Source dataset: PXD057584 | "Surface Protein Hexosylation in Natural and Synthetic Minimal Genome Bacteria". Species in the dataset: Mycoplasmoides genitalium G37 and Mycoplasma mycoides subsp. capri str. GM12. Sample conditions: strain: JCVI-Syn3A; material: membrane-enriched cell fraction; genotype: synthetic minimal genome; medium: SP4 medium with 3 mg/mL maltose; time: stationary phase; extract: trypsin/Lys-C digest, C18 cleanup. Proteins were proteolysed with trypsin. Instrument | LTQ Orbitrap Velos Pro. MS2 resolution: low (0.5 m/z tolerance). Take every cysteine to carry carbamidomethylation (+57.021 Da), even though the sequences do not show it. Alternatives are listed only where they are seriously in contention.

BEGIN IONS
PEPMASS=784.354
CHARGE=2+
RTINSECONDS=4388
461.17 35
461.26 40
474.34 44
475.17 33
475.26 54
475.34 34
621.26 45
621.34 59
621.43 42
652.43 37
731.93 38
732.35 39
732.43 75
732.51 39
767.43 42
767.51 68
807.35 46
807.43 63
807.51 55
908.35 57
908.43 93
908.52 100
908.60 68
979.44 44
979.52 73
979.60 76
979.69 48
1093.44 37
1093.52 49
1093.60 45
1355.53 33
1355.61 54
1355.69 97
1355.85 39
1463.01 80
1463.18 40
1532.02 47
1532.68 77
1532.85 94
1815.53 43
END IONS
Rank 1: LVDFNATWCGPCK
Reliability: very likely, 90%
Modified residues: only the fixed ones; Observed mass: 1566.693 Da; Specificity: one end was not made by the enzyme; Order not shown by the fragments: L1-V2, D3-F4, G10-K13
Fragment matches: 461.26 y4, 621.34 y5, 807.43 y6, 908.52 y7, 979.60 y8, 1093.52 y9, 1355.69 y11, 475.26 b4